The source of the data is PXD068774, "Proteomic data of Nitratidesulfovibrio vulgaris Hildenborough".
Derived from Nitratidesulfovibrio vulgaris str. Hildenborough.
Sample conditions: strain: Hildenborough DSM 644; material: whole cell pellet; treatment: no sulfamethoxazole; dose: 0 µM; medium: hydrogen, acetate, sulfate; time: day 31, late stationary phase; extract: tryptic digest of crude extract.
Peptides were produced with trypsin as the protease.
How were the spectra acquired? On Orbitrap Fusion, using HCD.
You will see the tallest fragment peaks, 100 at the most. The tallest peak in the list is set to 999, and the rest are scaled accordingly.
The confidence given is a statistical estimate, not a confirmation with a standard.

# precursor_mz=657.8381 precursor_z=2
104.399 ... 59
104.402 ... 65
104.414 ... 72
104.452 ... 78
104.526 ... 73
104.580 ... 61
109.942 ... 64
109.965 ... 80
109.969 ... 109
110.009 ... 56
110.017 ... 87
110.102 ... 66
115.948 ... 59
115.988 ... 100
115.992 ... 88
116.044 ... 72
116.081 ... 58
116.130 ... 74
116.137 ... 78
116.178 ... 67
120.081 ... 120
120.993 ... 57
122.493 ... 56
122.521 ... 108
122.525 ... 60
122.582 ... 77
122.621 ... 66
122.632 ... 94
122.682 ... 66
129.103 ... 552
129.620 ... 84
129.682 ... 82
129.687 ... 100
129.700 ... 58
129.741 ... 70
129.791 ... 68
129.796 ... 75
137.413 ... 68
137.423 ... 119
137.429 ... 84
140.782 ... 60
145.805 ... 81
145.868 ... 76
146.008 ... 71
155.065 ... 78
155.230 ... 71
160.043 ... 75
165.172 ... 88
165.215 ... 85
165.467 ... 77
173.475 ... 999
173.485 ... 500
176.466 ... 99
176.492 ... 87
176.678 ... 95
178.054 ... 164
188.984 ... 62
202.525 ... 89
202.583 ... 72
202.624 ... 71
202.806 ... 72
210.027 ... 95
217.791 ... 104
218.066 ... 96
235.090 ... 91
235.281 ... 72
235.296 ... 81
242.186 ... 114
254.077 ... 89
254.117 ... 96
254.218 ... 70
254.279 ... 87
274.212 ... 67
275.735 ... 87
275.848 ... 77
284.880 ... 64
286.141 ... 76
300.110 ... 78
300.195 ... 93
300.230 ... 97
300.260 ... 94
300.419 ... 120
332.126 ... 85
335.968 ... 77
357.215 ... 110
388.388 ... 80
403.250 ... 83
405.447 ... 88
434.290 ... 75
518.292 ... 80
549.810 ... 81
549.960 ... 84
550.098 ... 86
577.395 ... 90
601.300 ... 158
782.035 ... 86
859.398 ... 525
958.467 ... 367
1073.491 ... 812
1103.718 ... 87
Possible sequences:
1. LKDVGYEYATR (probable, 90%)
Modified residues: none | Molecular formula: C59H91N15O19 | Calculated mass: 1313.6616 Da | Error: +0.1 ppm | Intensity explained: 18% | Bonds covered: 4 of 10 | Taxon: Nitratidesulfovibrio vulgaris | Neutral mass: 1313.662 Da
Labelled peaks:
y7	859.398
y8	958.467
y9	1073.491
y10++	601.300
b2	242.186
b3	357.215